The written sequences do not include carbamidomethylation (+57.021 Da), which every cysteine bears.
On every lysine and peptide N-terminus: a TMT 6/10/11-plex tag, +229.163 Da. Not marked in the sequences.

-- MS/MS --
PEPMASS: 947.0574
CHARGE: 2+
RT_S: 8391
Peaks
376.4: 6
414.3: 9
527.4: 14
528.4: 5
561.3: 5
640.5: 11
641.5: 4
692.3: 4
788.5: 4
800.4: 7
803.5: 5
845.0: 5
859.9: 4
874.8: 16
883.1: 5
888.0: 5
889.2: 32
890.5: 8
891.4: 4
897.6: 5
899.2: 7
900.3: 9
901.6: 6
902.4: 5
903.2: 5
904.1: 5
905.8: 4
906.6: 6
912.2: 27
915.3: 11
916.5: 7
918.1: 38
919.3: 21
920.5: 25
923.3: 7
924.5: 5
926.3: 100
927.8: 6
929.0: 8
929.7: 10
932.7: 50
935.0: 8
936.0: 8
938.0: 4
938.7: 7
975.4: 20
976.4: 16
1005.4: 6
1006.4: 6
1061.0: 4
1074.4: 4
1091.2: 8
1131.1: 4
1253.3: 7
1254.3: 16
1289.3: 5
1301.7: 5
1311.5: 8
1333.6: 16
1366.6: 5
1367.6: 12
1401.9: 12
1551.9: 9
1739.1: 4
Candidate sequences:
  IAIIYDSPVTNTK: 99%
Mods: only the fixed ones
Molecular formula: C81[13C]8H147N17[15N]2O25
Calculated monoisotopic mass: 1892.1025 Da
Precursor mass error: -1.2 ppm
Bond coverage: 7 of 12
Protein: Acyl-CoA synthetase short-chain family member 3, mitochondrial (ACSS3, Q9H6R3)
Protein positions: 129-141
Measured neutral mass: 1892.100 Da
Marked peaks: y1+ +K = 376.4 | y4+ +TNT = 692.3 | y7+ +SPV = 975.4 | y10+ +IYD = 1366.6 | b2+ +IA = 414.3 | b3+ +I = 527.4 | b4+ +I = 640.5 | b5+ +Y = 803.5 | a6+ = 890.5 | parent-H2O++ = 938.0 | b3+ M+1 = 528.4 | b4+ M+1 = 641.5

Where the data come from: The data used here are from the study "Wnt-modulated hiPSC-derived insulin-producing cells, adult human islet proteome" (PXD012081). The origin of the sample is Homo sapiens. Sample details: run type: fraction series; material: hiPSC-derived pancreatic endocrine cells and adult pancreatic islets (mixed in TMT pool); extract: basic pH reversed-phase peptide fraction. Protease: trypsin. Acquisition: CID on Orbitrap Fusion. Fragment tolerance: 0.5 m/z.